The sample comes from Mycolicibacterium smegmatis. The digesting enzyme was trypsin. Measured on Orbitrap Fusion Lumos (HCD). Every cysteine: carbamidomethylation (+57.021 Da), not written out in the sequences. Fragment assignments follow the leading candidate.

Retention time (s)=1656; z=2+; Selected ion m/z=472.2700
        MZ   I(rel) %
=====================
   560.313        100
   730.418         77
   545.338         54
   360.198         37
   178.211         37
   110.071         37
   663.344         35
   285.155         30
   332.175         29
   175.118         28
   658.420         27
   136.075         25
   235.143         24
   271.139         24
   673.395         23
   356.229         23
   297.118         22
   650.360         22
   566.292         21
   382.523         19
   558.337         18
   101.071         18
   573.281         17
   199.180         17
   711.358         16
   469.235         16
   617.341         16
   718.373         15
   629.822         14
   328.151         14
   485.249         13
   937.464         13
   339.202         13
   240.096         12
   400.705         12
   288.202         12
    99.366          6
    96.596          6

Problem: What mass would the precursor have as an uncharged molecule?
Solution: 942.525 Da, the result of (m/z minus 1.00728) times 2.

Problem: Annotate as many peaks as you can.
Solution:
- 175.118: y1 +R
- 360.198: y3 +GQ
- 560.313: y5 +SL
- 673.395: y6 +L
- 730.418: y7 +G
- 271.139: b4
- 101.071: imm(Q)

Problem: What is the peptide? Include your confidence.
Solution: GGVGLSLGQR (near certain, 99%)

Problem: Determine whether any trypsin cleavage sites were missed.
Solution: None.

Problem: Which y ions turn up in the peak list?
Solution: y1, y3, y5, y6 and y7.

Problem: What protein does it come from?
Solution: Transmembrane ATP-binding protein ABC transporter cydD (cydD, I7FLK3), residues 427 to 436.

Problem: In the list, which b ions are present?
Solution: b4.